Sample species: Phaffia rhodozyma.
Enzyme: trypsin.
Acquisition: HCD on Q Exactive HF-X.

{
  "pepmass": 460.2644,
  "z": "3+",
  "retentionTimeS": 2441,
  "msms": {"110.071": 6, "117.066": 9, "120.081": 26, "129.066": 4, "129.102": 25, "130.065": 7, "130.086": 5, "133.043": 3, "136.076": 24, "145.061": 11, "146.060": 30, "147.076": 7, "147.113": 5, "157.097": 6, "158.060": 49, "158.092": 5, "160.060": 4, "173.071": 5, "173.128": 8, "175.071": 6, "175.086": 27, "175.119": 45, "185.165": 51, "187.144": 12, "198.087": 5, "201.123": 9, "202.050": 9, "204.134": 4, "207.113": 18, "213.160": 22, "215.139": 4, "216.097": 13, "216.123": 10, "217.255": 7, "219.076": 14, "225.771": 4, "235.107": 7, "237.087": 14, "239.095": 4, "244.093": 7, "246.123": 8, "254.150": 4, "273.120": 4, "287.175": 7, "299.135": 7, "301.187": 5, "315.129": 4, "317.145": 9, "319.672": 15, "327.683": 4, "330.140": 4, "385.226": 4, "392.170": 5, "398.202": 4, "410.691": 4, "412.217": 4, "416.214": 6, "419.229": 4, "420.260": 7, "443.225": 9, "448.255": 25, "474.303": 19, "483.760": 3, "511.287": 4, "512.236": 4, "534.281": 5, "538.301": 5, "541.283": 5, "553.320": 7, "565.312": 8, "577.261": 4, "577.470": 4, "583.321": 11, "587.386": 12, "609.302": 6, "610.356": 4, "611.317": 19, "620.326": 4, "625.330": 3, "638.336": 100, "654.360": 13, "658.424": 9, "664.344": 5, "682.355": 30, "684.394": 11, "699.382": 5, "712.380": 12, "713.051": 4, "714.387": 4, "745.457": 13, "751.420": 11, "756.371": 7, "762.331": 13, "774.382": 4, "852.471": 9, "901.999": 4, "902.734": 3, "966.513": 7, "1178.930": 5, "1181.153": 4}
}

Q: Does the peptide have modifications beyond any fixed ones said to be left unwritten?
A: Negative.

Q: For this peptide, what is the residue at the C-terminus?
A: Arginine, written R.

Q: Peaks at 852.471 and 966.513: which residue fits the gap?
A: It works out to 114.042, which fits asparagine (N) (residue mass 114.043).

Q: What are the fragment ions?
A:
* 110.071 = immonium H
* 158.092 = y1-NH3
* 175.119 = y1
* 185.165 = a2
* 213.160 = b2
* 299.135 = int. TNT-H2O
* 317.145 = int. TNT
* 319.672 = y5++
* 416.214 = int. VTNT
* 483.760 = y8++
* 534.281 = y9++
* 541.283 = y4
* 610.356 = b6-H2O
* 620.326 = y5-H2O
* 638.336 = y5
* 751.420 = y6
* 852.471 = y7
* 966.513 = y8

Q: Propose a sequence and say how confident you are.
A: LVVTNTLPQTHR
Posterior probability: 99%

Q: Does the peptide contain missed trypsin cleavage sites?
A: It has none.